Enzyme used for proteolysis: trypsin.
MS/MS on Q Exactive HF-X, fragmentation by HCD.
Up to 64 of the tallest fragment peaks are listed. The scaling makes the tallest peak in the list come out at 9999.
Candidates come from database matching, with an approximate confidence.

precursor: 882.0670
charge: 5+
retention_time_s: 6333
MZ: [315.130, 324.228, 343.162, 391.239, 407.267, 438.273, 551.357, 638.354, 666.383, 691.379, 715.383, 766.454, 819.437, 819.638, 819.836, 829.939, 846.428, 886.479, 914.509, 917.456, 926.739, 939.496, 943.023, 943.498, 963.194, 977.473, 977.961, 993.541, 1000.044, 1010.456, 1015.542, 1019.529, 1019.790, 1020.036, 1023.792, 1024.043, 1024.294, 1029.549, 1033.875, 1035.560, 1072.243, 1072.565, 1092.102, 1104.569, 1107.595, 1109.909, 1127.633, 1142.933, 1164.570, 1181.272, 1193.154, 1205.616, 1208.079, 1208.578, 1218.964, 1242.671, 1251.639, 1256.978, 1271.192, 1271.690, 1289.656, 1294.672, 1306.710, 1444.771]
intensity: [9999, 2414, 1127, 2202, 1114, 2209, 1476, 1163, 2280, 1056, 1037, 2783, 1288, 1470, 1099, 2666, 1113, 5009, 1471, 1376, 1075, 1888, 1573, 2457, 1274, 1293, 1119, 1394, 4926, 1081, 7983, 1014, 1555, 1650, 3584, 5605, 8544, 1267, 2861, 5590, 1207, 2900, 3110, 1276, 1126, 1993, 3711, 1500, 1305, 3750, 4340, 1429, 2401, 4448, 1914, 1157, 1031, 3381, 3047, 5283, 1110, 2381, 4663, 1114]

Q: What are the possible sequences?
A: NAEPLINLDVNNPDFKAGVMALANLLQIQRHDDYLVMLK - 0.99

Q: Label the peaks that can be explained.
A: 391.24 = y_3; 766.45 = y_6; 1289.66 = y_10; 829.94 = y_13^2+; 886.48 = y_14^2+; 943.02 = y_15^2+; 1000.04 = y_16^2+; 1035.56 = y_17^2+; 1092.10 = y_18^2+; 1127.63 = y_19^2+; 1193.15 = y_20^2+; 1242.67 = y_21^2+; 1271.19 = y_22^2+; 1306.71 = y_23^2+; 963.19 = y_25^3+; 1033.88 = y_27^3+; 1109.91 = y_29^3+; 1142.93 = y_30^3+; 1181.27 = y_31^3+; 1218.96 = y_32^3+; 1256.98 = y_33^3+; 1294.67 = y_34^3+; 315.13 = b_3; 638.35 = b_6; 324.23 = internal PLI; 343.16 = internal NLD; 438.27 = internal PLIN; 551.36 = internal PLINL; 666.38 = internal PLINLD; 1271.69 = y_22^2+ isotope

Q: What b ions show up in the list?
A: b3 and b6.

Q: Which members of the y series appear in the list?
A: y3, y6, y10, y13, y14, y15, y16, y17, y18, y19, y20, y21, y22, y23, y25, y27, y29, y30, y31, y32, y33 and y34.

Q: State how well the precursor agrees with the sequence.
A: The deviation from the calculated m/z of 882.0658 is +1.4 ppm.